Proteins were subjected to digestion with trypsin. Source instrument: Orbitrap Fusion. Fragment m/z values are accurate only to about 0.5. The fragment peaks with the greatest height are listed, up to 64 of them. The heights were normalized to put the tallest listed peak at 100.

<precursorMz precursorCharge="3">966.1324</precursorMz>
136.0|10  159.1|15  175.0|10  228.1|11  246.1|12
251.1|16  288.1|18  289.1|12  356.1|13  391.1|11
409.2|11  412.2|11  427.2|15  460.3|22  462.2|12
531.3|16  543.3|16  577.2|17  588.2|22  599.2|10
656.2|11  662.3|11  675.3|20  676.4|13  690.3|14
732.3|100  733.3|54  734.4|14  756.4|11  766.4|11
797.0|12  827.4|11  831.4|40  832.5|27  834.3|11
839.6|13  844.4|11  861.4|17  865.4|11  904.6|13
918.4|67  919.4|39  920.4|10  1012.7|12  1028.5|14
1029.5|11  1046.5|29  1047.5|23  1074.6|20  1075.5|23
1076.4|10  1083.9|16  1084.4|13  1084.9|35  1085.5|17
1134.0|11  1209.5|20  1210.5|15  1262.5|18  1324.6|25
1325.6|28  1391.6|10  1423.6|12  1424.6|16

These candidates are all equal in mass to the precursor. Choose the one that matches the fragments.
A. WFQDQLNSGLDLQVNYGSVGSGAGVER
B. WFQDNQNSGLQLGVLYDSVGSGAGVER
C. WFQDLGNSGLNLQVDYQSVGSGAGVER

C

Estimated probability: 99%
Annotated peaks: imm Y = 136.0 | imm W = 159.1 | y1+ = 175.0 | y4+ = 460.3 | b3+ = 462.2 | y5+ = 531.3 | b4+ = 577.2 | y6+ = 588.2 | a5+ = 662.3 | y7+ = 675.3 | b5+ = 690.3 | y8+ = 732.3 | y8+ M+1 = 733.3 | y9+ = 831.4 | y9+ M+1 = 832.5 | b15++ or b7-NH3+ = 844.4 | b7+ = 861.4 | y10+ = 918.4 | y10+ M+1 = 919.4 | y11-H2O+ = 1028.5 | y11+ = 1046.5 | y11+ M+1 = 1047.5 | y21++ = 1075.5 | y12+ = 1209.5 | y12+ M+1 = 1210.5 | y13+ = 1324.6 | y14+ = 1423.6